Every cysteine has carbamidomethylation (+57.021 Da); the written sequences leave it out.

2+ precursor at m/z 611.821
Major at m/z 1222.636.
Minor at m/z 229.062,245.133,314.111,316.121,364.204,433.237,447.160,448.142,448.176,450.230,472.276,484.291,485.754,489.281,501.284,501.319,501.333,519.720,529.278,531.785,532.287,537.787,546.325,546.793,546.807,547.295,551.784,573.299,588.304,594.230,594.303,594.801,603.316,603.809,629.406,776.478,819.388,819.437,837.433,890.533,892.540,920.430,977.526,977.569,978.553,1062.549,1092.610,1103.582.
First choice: MNSNFKPTKR (99%)
Chemical formula: C52H87N17O15S; Theoretical neutral mass: 1221.6288 Da; Matched intensity: 72%; Cleavages seen: 7 of 9; Protein: Outer membrane receptor for ferrienterochelin and colicins (SAMN05444388_103236, A0A1M5KW87); Observed mass: 1221.627 Da; Order not fixed by the main ion series: M1-N2, K9-R10
Fragment annotation: {"b(2)-17": 229.06, "b(4)": 447.16, "y(4)-17": 484.29, "y(8)(2+)": 489.28, "y(4)": 501.32, "y(9)-17(2+)": 537.79, "b(5)": 594.23, "precursor-17(2+)": 603.32, "y(5)": 629.41, "y(6)": 776.48, "b(7)": 819.39, "y(7)": 890.53, "b(8)": 920.43, "y(8)": 977.57, "precursor": 1222.64}

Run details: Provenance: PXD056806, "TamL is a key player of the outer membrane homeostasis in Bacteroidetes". Source species: Flavobacterium johnsoniae. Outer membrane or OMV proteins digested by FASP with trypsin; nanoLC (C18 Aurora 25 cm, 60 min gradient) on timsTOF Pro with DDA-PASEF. Conditions of this sample: medium: CYE medium. Enzymatic digestion was performed using trypsin. Instrument = timsTOF Pro.